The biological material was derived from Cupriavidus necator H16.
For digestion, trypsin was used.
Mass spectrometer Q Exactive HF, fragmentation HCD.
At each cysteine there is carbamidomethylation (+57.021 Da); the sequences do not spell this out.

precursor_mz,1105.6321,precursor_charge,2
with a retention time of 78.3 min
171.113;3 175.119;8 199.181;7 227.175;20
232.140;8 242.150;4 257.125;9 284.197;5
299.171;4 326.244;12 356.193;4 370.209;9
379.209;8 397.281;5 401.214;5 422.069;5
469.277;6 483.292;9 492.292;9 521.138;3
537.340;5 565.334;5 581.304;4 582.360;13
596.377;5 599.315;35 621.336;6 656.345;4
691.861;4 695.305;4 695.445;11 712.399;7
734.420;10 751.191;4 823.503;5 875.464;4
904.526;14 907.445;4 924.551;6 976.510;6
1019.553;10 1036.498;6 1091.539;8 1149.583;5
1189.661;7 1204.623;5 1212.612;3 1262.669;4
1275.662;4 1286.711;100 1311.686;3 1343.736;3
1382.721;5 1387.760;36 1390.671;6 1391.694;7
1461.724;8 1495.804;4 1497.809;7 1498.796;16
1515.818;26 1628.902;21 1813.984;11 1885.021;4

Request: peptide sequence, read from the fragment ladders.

Neutral precursor mass: 2209.250 Da, from m/z 1105.6321 at charge 2+.

y series, C-terminal end first, starting from the mass of water plus a proton (19.018):
y1 175.119: +156.101 = R
y2 232.140: +57.021 = G
y3 379.209: +147.069 = F
y4 492.292: +113.083 = L/I
y5 621.336: +129.044 = E
y6 734.420: +113.084 = L/I
y8 904.526: +170.106 = tentatively A + V, or G + L/I, order unknown
y9 1019.553: +115.027 = D
y11 1189.661: +170.108 = tentatively A + V, or G + L/I, order unknown
y12 1286.711: +97.050 = P
y13 1387.760: +101.049 = T
y14 1515.818: +128.058 = Q
y15 1628.902: +113.084 = L/I
y17 1813.984: +185.082 = tentatively A + N, or G + Q, order unknown
y18 1885.021: +71.037 = A
How far from the last y ion to MH+? 325.24 = residues not identified by this step

b ladder as read from the N-terminus, with a proton (1.007) as the base:
b2 227.175: +226.168 = perhaps L/I + L/I
b3 326.244: +99.069 = V
b4 397.281: +71.037 = A
b6 582.360: +185.079 = tentatively A + N, or G + Q, order unknown
b7 695.445: +113.085 = L/I
b8 823.503: +128.058 = Q
b9 924.551: +101.048 = T

These singly charged ions give only part of the sequence: [226.168]VA[185.079]LQTP[170.108]D[170.106]LELFGR. L = Leu or Ile.

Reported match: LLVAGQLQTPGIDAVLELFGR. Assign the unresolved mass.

226.168: LL, 226.168 by calculation
185.079: GQ, 185.080 by calculation
170.108: GI, 170.106 by calculation
170.106: AV, 170.106 by calculation
The whole peptide comes to 2209.247 Da, against 2209.250 measured.

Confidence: confident
Labelled peaks:
171.113: internal-VA
175.119: y1
199.181: a2
227.175: b2
232.140: y2
242.150: internal-QL
257.125: internal-AGQ
284.197: internal-LVA
299.171: internal-GQL
326.244: b3
356.193: internal-VAGQ
370.209: internal-QLQ
379.209: y3
397.281: b4
492.292: y4
565.334: b6-NH3
582.360: b6
621.336: y5
695.445: b7
734.420: y6
823.503: b8
904.526: y8
924.551: b9
1019.553: y9
1189.661: y11
1286.711: y12
1387.760: y13
1497.809: y14-H2O
1498.796: y14-NH3
1515.818: y14
1628.902: y15
1813.984: y17
1885.021: y18